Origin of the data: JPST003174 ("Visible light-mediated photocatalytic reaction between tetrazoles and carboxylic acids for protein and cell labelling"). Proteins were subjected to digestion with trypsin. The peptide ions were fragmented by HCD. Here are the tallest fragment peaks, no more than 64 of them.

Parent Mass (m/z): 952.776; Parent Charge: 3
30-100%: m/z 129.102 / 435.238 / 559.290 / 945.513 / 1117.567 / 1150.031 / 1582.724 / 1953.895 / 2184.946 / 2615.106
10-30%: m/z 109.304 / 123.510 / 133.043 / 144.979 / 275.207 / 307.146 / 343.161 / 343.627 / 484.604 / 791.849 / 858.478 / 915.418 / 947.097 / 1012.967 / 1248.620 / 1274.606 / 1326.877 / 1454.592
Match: IKDAMIC[Carbamidomethyl]AGASGVSSC[Carbamidomethyl]MGDSGGPLVC[Carbamidomethyl]KK (prob. 90%)
Monoisotopic mass: 2855.3108 Da; Bond coverage: 12 of 27; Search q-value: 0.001
Matched peaks: {"129.102": "y1-H2O", "133.043": "imm. C(cam)", "275.207": "y2", "435.238": "y3", "559.290": "b5", "791.849": "y15^2+", "858.478": "y8", "945.513": "y9", "947.097": "precursor-NH3^3+", "1012.967": "y21^2+", "1117.567": "y11", "1248.620": "y12", "1274.606": "b13", "1582.724": "y15", "1953.895": "y20", "2184.946": "y22", "2615.106": "y26"}